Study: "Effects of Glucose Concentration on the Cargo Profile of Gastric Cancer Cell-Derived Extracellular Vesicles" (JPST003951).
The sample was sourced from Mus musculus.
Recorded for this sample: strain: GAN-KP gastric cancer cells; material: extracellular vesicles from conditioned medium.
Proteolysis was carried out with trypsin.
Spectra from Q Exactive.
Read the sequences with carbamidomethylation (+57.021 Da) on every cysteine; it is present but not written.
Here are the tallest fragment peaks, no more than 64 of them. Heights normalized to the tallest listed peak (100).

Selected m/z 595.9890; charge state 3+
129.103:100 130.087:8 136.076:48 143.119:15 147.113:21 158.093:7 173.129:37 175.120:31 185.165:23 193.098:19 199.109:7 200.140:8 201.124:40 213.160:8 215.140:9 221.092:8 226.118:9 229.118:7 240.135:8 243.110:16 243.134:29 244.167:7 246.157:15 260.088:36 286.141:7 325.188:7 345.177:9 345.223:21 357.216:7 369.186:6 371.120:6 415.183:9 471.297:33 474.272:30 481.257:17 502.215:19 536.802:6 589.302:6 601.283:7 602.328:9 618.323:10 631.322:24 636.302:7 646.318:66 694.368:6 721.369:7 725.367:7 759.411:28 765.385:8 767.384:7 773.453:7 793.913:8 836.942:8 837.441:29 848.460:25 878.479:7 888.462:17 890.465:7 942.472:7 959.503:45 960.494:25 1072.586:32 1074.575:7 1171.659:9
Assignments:
- y1 +K, 147.11
- y4 +PNL, 471.30
- y5 +C, 631.32
- y6 +K, 759.41
- y7 +E, 888.46
- y8 +A, 959.50
- y9 +L, 1072.59
- y9++, 536.80
- y10 +V, 1171.66
- y15++, 836.94
- b2 +IS, 201.12
- y1-H2O, 129.10
- y1-NH3, 130.09
- y3-NH3, 357.22
- y8-NH3, 942.47
- b3-H2O, 240.14
- a2, 173.13
- SGD internal, 260.09
- GDL internal, 286.14
- PNL internal, 325.19
- GDLE internal, 415.18
Proposed peptide: ISGDLEVLAEKCPNLK (0.99)
Elemental formula: C77H132N20O26S
Calculated mass: 1784.9342 Da
Precursor error: +6.1 ppm
Intensity explained: 44%
Bonds covered: 10 of 15
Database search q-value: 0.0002